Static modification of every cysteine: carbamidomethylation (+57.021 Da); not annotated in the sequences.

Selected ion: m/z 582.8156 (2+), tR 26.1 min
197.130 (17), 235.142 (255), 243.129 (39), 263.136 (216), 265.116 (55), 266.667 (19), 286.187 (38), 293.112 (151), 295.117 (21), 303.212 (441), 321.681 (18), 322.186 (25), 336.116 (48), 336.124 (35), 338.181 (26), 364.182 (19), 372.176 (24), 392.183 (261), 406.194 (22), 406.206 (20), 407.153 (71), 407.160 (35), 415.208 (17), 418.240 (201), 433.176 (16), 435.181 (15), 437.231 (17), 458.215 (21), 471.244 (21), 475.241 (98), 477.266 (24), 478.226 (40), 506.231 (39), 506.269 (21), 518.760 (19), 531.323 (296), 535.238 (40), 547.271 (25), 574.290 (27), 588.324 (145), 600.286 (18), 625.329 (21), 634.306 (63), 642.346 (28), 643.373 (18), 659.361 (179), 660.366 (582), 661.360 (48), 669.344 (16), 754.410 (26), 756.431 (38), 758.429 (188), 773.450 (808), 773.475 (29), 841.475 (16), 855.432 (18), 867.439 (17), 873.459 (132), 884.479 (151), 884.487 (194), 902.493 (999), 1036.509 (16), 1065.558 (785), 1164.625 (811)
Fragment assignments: {"235.142": "a2", "263.136": "b2", "265.116": "int YE-CO", "286.187": "y2-NH3", "293.112": "int YE", "303.212": "y2", "321.681": "y5-H2O^2+", "364.182": "a3", "372.176": "int EIE", "392.183": "b3", "406.194": "int YEI", "418.240": "y3", "471.244": "int IEID", "531.323": "y4", "535.238": "int YEIE", "634.306": "b5", "660.366": "y5", "756.431": "y6-NH3", "773.450": "y6", "884.487": "y7-H2O", "902.493": "y7", "1065.558": "y8", "1164.625": "precursor"}
Candidate: VYEIEIDKR - 99%
Modified residues: none
Matched intensity: 78%
Cleavages seen: 7 of 8
Source protein: Glutamate racemase (murI, A0A0H3CCL4)
Precursor neutral mass: 1163.617 Da
Further peaks fit a co-eluting peptide: AGYDVAIHYR/2 at m/z 582.79, with y2 338.181, b4 407.153, y3 475.241, y4 588.324, y5 659.361, y6 758.429, y7 873.459

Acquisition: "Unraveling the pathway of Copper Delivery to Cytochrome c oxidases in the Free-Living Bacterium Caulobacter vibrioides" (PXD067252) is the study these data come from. Origin (species): Caulobacter vibrioides NA1000. Protein digestion was performed with trypsin. The data come from timsTOF Pro.